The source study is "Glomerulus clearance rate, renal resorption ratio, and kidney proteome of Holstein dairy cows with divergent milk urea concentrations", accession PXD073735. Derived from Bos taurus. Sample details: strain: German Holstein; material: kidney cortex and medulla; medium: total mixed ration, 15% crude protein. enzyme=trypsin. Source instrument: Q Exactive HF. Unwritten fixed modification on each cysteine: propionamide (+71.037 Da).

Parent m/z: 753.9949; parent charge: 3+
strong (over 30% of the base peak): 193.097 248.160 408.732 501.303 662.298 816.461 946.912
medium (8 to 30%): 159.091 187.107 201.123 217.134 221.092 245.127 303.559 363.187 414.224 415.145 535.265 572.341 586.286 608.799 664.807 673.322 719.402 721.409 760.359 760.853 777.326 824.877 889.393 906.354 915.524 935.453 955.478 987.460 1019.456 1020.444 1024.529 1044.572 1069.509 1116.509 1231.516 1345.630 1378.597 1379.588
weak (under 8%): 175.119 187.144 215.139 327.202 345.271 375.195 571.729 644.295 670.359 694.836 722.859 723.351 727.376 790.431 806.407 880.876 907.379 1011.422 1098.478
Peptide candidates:
1. GYFDEEMNRVLEDPSDDTK	firm
PTMs: none; Formula: C95H142N24O38S; Precursor mass error: -0.4 ppm; Matched intensity: 38%; Protein match: Epiplakin 1 (EPPK1, A0A3Q1LMV9); Species: Bos taurus
Fragment ions: 248.160 (y(2) +TK), 363.187 (y(3) +D), 662.298 (y(6) +PSD), 777.326 (y(7) +D), 1019.456 (y(9) +LE), 694.836 (y(12)++ +NRV), 760.359 (y(13)++ +M), 824.877 (y(14)++ +E), 889.393 (y(15)++ +E), 946.912 (y(16)++ +D), 1020.444 (y(17)++ +F), 221.092 (b(2) +GY), 571.729 (b(9)++), 193.097 (a(2)), 415.145 (DPSD internal)